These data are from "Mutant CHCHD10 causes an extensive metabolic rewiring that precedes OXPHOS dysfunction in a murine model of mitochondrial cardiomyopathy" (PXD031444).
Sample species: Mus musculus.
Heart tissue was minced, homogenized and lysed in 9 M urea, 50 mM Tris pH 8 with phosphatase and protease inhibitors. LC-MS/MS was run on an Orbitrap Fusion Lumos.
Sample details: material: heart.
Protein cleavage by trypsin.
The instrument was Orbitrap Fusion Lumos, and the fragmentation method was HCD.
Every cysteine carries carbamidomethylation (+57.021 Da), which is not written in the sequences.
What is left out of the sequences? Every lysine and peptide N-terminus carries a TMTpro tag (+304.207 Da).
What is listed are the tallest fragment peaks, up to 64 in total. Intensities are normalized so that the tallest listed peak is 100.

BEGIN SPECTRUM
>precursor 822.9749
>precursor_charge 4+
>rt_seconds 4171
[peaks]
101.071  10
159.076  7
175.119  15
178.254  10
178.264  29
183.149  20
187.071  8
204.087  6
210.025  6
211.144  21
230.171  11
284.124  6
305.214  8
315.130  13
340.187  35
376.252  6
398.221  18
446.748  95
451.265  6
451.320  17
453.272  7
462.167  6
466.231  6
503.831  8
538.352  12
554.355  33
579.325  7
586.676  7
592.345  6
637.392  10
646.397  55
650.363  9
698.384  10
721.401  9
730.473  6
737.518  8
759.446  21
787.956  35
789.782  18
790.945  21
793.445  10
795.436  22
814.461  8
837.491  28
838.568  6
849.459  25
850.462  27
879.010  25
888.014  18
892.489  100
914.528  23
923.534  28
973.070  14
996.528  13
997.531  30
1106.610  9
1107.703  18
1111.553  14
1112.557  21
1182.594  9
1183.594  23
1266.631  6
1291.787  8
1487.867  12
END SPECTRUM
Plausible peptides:
#1 KTPATPSPEGVTAVPLEIPPCSK - 99%
Formula: C129[13C]21H249N29[15N]6O43S
Mass error: +2.6 ppm
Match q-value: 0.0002
Protein: Nascent polypeptide-associated complex subunit alpha, muscle-specific form (Naca, P70670)
Order taken from the database: P3-A4, P6-S7, P8-E9, P15-I18
Annotated peaks: internal EG-28 = 159.076, internal PL-28 = 183.149, internal EG = 187.071, internal PL = 211.144, internal PEG = 284.124, whole tag = 305.214, internal PLE = 340.187, y4^2+ = 398.221, y5^2+ = 446.748, y1 = 451.320, internal PLEI = 453.272, b4^2+ = 503.831, y2 = 538.352, b5^2+ = 554.355, b7-18^2+ = 637.392, b7^2+ = 646.397, y3 = 698.384, b1 = 737.518, b9^2+ = 759.446, b10^2+ = 787.956, y4 = 795.436, b11^2+ = 837.491, b2 = 838.568, b12-18^2+ = 879.010, b12^2+ = 888.014, y5 = 892.489, b13-18^2+ = 914.528, b13^2+ = 923.534, b14^2+ = 973.070, b5 = 1107.703, b7 = 1291.787